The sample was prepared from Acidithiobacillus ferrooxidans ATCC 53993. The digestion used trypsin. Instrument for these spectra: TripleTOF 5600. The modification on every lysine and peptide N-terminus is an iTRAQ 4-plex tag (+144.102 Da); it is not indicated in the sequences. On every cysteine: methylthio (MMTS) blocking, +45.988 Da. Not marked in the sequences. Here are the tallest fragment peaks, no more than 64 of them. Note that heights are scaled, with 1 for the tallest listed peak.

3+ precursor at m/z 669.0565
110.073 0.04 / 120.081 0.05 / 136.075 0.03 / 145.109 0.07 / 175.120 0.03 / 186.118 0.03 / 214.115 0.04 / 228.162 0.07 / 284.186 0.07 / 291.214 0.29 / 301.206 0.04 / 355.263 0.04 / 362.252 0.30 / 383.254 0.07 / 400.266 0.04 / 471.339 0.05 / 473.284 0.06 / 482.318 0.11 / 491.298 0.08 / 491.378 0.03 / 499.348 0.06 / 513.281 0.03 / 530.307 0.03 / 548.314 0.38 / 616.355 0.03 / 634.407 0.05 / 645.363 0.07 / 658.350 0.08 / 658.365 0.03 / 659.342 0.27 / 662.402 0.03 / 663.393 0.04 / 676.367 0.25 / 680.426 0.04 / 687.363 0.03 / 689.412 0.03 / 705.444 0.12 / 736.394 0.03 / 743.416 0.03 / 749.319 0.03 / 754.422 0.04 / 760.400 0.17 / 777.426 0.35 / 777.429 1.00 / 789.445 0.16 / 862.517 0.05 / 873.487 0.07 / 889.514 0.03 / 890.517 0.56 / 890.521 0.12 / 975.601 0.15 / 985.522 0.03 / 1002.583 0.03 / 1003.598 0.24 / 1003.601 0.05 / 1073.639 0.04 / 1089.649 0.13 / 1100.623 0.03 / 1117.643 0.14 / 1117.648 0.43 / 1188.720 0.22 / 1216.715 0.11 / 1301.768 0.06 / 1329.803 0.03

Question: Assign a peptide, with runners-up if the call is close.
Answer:
#1 RVVYDLINVIQGEAK: 99%

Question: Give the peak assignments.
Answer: y1 at 291.214 | y2 at 362.252 | y3 at 491.298 | y4 at 548.314 | y5 at 676.367 | y6 at 789.445 | y8 at 1002.583 | b1 at 301.206 | b3 at 499.348 | b4 at 662.402 | b5 at 777.429 | b6 at 890.521 | b7 at 1003.601 | b8 at 1117.648 | b9 at 1216.715 | b10 at 1329.803 | y3-H2O at 473.284 | y4-H2O at 530.307 | y5-H2O at 658.365 | y5-NH3 at 659.342 | b2-NH3 at 383.254 | b3-NH3 at 482.318 | b5-NH3 at 760.400 | b6-NH3 at 873.487 | b8-NH3 at 1100.623 | a8 at 1089.649 | a9 at 1188.720 | prec-NH3^3+ at 663.393 | immonium Y at 136.075 | intact tag at 145.109

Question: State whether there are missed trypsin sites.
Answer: Count: 1. Location: after R1.

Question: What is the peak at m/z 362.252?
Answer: The ion at m/z 362.252 is y2, corresponding to the last 2 residues (AK), charge 1+.

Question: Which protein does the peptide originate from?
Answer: Septum site-determining protein MinD (minD, A0A2W1KLZ7), residues 55 to 69 (shared; other genes: 1).

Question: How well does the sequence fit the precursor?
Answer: We calculate m/z 669.0610, so the error is -6.7 ppm.